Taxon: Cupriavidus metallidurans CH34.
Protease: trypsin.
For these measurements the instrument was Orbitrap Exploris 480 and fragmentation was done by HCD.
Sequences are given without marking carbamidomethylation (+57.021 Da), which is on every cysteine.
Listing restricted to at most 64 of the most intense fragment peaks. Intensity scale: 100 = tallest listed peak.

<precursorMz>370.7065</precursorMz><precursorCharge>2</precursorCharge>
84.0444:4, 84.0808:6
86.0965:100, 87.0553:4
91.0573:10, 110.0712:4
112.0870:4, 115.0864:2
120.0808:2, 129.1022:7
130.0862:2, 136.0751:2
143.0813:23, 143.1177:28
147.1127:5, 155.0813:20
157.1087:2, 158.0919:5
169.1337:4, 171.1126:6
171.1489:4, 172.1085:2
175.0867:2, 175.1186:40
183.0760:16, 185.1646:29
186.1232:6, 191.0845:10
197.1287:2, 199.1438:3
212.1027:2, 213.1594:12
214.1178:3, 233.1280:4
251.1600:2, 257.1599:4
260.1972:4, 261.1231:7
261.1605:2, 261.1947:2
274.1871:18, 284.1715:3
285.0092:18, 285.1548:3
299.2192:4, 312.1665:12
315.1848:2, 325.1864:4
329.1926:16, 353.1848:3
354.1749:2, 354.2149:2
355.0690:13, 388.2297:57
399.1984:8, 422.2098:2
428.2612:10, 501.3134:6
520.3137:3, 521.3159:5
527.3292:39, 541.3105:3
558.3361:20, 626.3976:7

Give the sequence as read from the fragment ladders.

In neutral form, the 2+ precursor at m/z 370.7065 has a mass of 739.398 Da.

y fragments, read from the C-terminus, starting with one water and one proton (19.018):
y1 175.1186: +156.1008 = R
y2 274.1871: +99.0685 = V
y3 388.2297: +114.0426 = N
y4 501.3134: +113.0837 = L/I
y5 558.3361: +57.0227 = G
Step from the last y ion to MH+: 182.07 = an unresolved gap

From a start of one proton (1.007), the b ions read from the N-terminal end:
b? 183.0760: +182.0687 = an unresolved gap
b? 353.1848: +170.1088 = tentatively A + V, or G + L/I, order unknown
The gap from the last b ion to the whole peptide (MH+, less water) is 369.21, which corresponds to an unresolved gap

Reading, N- to C-terminus: <gap 182.0687>GLNVR (unresolved stretches are given as masses). Read L as L or I.

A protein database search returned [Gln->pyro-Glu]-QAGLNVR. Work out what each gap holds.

Gap 182.0687 -> [Gln->pyro-Glu]-QA (182.069)
Its calculated mass is 739.398 Da, and the precursor gives 739.398.

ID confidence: almost certain, 99%
Fragment assignments:
175.1186: y1
274.1871: y2
388.2297: y3
501.3134: y4
251.1600: y4^2
558.3361: y5
183.0760: b2
353.1848: b4
157.1087: y1-H2O
158.0919: y1-NH3
257.1599: y2-NH3
541.3105: y5-NH3
84.0444: a1
155.0813: a2
212.1027: a3
325.1864: a4
143.1177: GL-CO internal
171.1126: GL internal
186.1232: NV-CO internal
214.1178: NV internal
285.1548: GLN internal
86.0965: L/I immonium
87.0553: N immonium
112.0870: R-NH3 immonium